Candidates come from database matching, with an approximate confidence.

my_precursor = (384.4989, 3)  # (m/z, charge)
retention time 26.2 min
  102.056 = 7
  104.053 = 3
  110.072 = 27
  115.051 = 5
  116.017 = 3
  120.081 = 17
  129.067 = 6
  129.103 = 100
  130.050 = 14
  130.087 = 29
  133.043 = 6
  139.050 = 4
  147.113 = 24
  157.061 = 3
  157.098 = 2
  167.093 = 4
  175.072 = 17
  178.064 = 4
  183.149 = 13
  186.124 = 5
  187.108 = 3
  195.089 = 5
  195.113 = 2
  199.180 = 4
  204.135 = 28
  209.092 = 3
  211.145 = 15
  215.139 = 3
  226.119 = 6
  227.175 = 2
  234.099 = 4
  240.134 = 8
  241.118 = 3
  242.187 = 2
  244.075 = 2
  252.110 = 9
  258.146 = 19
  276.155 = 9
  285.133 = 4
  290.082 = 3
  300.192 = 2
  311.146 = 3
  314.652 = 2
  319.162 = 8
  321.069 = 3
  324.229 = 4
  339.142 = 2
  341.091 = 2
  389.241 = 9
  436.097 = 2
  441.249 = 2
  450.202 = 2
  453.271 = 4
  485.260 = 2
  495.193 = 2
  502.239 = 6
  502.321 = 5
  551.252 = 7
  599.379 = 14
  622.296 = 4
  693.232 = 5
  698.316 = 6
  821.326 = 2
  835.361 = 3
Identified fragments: 147.113 [y1+ +K], 204.135 [y2+ +G], 319.162 [y3+ +D], 450.202 [y4+ +M], 551.252 [y5+ +T], 698.316 [y6+ +F], 129.103 [y1-H2O+], 130.087 [y1-NH3+], 186.124 [y2-H2O+], 187.108 [y2-NH3+], 175.072 [a2+], 252.110 [int(GGH)], 339.142 [int(SGGH)], 495.193 [int(FTMD)], 104.053 [imm(M)], 110.072 [imm(H)], 120.081 [imm(F)]
Plausible peptides:
1) DSGGHFTMDGK: almost certain
PTMs: none
Formula: C47H70N14O18S
Calculated monoisotopic mass: 1150.4713 Da
Precursor mass error: +3.1 ppm
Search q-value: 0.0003
Source protein: Major surface protein (HMPREF9195_00983, A0AA87NTL4)
Order taken from the database: D1-H5

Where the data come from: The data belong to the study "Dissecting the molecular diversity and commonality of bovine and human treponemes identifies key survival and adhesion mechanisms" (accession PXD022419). Experimental condition: material: cell pellet. The proteins had been digested by trypsin. Spectra from Q Exactive.